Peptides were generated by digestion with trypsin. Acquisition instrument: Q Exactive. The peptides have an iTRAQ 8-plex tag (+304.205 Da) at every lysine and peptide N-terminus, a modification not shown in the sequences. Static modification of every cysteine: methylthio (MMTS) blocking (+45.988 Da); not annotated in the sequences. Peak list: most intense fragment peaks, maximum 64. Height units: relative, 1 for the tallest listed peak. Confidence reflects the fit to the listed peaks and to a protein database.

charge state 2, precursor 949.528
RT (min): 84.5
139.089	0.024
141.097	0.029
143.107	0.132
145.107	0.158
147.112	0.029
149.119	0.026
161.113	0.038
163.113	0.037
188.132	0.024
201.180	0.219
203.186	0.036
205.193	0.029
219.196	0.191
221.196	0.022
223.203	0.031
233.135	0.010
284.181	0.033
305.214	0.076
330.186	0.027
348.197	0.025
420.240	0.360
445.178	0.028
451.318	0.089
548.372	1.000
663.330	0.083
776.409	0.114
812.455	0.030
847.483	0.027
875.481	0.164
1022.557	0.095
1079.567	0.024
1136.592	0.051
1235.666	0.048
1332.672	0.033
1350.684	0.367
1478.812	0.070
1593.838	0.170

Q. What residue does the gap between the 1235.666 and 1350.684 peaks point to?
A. With a residue mass of 115.027, aspartate (D) matches the gap of 115.018.

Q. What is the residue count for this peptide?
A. It contains 13 residues.

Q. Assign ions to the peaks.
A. 305.214 (whole tag), 420.240 (b1), 451.318 (y1), 548.372 (y2), 663.330 (b4), 776.409 (b5), 847.483 (a6), 875.481 (b6), 1022.557 (b7), 1079.567 (b8), 1136.592 (b9), 1235.666 (b10), 1332.672 (b11-H2O), 1350.684 (b11), 1478.812 (y12)

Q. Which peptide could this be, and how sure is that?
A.
  N[+0.9840]GGELVFGGVDPK (high, 99%)

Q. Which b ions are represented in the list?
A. b1, b4, b5, b6, b7, b8, b9, b10 and b11.

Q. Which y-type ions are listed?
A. y1, y2 and y12.

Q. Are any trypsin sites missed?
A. No missed sites.

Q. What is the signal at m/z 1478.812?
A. The peak at m/z 1478.812 is y12: the last 12 residues (GGELVFGGVDPK), charge 1+.